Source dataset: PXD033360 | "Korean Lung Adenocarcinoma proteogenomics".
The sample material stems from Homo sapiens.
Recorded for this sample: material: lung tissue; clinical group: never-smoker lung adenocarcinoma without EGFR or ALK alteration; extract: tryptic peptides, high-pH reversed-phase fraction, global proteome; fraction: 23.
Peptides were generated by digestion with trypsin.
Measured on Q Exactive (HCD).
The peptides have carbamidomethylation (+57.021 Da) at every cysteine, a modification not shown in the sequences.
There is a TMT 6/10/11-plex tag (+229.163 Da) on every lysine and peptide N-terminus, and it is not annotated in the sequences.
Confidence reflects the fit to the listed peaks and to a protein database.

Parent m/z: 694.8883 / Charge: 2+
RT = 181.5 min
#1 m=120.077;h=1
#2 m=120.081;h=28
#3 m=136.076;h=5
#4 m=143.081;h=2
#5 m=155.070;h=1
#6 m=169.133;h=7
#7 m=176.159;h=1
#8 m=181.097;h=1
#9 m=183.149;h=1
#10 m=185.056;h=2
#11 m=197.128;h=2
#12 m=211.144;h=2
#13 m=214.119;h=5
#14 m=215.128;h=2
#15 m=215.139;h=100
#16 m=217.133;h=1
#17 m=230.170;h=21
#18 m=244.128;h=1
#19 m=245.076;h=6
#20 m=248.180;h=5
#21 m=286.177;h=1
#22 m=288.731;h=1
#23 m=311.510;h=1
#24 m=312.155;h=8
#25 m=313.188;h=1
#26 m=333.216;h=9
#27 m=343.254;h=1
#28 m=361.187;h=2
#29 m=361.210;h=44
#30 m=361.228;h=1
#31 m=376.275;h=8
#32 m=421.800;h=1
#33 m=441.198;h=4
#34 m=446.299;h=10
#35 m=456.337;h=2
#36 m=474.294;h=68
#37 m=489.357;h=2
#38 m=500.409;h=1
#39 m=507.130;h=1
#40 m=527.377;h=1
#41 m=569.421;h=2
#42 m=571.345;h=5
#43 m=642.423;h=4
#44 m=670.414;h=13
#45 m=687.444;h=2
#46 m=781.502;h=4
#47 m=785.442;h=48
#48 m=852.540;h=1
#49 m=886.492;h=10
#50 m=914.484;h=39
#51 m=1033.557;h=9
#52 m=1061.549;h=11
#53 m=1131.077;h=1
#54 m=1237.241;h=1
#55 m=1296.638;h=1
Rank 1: MLPVDEFLPV (near certain)
Calculated mass: 1387.7624 Da
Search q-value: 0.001
Termini: one end was not made by the enzyme
Order taken from the database: P9-V10
Peak identities: imm(F) = 120.081 | internal LP-CO = 183.149 | y2-H2O = 197.128 | internal LP = 211.144 | y2 = 215.139 | cleaved tag = 230.170 | internal DE = 245.076 | internal PVD = 312.155 | a1 = 333.216 | b1 = 361.210 | internal PVDE = 441.198 | a2 = 446.299 | b2 = 474.294 | b3 = 571.345 | a4 = 642.423 | b4 = 670.414 | b5 = 785.442 | a6 = 886.492 | b6 = 914.484 | a7 = 1033.557 | b7 = 1061.549